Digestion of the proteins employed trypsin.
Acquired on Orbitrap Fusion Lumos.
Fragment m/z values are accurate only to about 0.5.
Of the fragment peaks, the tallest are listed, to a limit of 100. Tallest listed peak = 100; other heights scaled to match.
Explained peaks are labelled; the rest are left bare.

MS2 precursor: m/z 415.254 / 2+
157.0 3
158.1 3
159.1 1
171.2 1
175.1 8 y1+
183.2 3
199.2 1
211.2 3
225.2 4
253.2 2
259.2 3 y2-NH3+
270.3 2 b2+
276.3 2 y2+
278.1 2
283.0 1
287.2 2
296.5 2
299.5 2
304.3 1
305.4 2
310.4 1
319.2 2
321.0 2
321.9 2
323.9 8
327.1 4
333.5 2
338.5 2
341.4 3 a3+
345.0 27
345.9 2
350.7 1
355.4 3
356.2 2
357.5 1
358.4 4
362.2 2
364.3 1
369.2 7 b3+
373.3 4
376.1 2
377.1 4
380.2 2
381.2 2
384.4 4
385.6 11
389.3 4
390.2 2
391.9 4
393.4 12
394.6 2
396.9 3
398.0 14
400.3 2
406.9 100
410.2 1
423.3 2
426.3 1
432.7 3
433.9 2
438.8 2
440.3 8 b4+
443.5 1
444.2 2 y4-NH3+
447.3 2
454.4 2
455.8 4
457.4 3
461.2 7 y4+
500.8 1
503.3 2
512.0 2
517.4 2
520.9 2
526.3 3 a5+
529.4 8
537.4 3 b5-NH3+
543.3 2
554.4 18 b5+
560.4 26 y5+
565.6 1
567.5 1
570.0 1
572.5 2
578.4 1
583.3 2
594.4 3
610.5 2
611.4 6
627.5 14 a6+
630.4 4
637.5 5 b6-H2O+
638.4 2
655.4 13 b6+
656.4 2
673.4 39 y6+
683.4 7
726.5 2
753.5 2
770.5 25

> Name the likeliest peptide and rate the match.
{"RLVANTR": 0.99}

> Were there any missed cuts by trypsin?
Missed cleavage count: 1; located after R1.

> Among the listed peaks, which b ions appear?
b2, b3, b4, b5 and b6.